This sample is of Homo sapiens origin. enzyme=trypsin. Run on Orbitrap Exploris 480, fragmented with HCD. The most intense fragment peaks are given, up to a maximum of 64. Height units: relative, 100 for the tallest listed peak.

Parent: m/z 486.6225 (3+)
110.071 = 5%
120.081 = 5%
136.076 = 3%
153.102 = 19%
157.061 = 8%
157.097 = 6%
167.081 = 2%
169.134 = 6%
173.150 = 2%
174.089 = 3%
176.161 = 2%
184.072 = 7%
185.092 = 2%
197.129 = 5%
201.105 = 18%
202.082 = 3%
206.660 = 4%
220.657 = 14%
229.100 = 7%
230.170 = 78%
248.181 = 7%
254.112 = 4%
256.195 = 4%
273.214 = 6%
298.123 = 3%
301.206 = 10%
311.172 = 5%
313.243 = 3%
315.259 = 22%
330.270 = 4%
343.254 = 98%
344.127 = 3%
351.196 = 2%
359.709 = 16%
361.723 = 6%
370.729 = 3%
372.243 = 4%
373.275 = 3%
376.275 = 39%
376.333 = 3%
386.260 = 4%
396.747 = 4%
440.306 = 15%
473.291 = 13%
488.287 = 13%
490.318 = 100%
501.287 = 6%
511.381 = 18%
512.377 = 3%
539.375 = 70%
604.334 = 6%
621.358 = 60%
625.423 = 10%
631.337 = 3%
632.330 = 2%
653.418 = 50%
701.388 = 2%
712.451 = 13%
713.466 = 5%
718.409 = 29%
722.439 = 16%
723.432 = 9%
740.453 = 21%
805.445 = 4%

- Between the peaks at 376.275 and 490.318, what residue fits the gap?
  Measured gap 114.043 versus residue mass 114.043: a match to asparagine (N).

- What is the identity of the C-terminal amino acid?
  That is lysine (K).

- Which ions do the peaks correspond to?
  - y1 +K[TMT6plex], 376.275
- y2 +N, 490.318
- y3 +M, 621.358
- y4 +P, 718.409
- y4^2+, 359.709
- y5 +S, 805.445
- b1 +[TMT6plex]-L, 343.254
- b2 +P, 440.306
- b3 +V, 539.375
- b4 +N, 653.418
- b5 +S, 740.453
- y2-NH3, 473.291
- y3-NH3, 604.334
- y4-NH3, 701.388
- y4-NH3^2+, 351.196
- b5-H2O, 722.439
- a1, 315.259
- a3, 511.381
- a4, 625.423
- a5, 712.451
- int SP-CO, 157.097
- int SP-H2O, 167.081
- int PV-CO, 169.134
- int NS-CO, 174.089
- int NS-H2O, 184.072
- int SP, 185.092
- int PV, 197.129
- int PM-CO, 201.105
- int NS, 202.082
- int PM, 229.100
- int PVN, 311.172
- tag ion, 230.170

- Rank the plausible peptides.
  [TMT6plex]-LPVNSPMNK[TMT6plex] 99%

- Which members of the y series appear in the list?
  y1, y2, y3, y4 and y5.

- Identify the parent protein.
  Chromogranin-A (CHGA, P10645), residues 19 to 27.

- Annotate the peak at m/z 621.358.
  The ion at m/z 621.358 is y3, corresponding to the last 3 residues (MNK), charge 1+.

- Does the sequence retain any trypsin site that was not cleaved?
  No site was missed.